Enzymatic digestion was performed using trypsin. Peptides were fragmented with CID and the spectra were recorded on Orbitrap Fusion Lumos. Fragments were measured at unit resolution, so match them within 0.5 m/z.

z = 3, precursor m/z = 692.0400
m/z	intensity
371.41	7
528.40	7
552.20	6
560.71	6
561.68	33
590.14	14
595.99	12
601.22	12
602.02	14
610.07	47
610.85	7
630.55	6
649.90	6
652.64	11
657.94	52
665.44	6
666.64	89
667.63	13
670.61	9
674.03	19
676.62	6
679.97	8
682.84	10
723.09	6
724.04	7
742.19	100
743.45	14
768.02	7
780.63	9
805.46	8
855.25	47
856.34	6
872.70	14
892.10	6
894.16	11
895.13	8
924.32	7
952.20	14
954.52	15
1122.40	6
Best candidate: GRVYNFSAGPAVLPEEVLR
Estimated confidence: very likely
PTMs: none; Monoisotopic mass: 2073.1007 Da; Precursor error: -1.2 ppm; Explained intensity: 68%; Bond coverage: 5 of 18; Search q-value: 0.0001; Observed mass: 2073.098 Da; Residues whose order the peaks leave open: G1-G9, P10-A11, P14-V17, L18-R19
Labelled peaks:
742.19	y6
855.25	y7 +L
954.52	y8 +V
1122.40	y10 +PA
561.68	y10++
952.20	b9
560.71	b11++ +PA
610.07	b12++ +V
666.64	b13++ +L
894.16	b17++
601.22	b12-H2O++
657.94	b13-H2O++
590.14	b5 or y11++
872.70	y16-NH3++ or y16-H2O++
856.34	y7 isotope